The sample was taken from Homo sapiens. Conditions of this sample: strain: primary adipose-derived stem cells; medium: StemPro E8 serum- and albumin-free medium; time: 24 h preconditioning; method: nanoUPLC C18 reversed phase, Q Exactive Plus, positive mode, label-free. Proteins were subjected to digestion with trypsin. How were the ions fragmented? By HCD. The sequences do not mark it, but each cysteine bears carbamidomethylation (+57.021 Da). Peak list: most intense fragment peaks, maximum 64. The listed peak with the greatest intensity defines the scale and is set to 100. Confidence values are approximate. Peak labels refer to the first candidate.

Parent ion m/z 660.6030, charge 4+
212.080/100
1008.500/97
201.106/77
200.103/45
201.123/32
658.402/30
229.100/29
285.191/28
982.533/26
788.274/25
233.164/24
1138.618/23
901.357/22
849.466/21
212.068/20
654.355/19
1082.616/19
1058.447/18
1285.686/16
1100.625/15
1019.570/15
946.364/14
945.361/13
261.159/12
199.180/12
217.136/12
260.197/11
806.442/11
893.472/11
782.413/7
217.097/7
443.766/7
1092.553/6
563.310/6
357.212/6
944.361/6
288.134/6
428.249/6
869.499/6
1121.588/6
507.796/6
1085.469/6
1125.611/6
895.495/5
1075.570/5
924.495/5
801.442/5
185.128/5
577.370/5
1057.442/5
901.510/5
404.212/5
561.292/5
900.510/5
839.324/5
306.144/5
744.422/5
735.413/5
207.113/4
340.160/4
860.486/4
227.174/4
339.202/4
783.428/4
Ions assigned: 201.11 a2, 229.10 b2, 340.16 int(PNQ), 357.21 int(GVSL), 404.21 y3, 428.25 int(VSLQ), 561.29 b5-H2O, 654.36 y5, 658.40 int(PPRPPL), 782.41 y6, 895.50 y7, 924.50 y16-H2O++, 982.53 y8, 1121.59 y10-NH3, 1138.62 y10, 1285.69 y11
Top candidate: PMPPRPPLPNQQFGVSLQHLQEK with an M+1 precursor (prob. 90%)
Calculated mass: 2637.3850 Da
Matched intensity: 27%
Taxon: Homo sapiens
Neutral mass: 2638.383 Da (M+1 peak)
Stretches of unproven order: P1-M2, P3-Q12, G14-V15, H19-L20, Q21-K23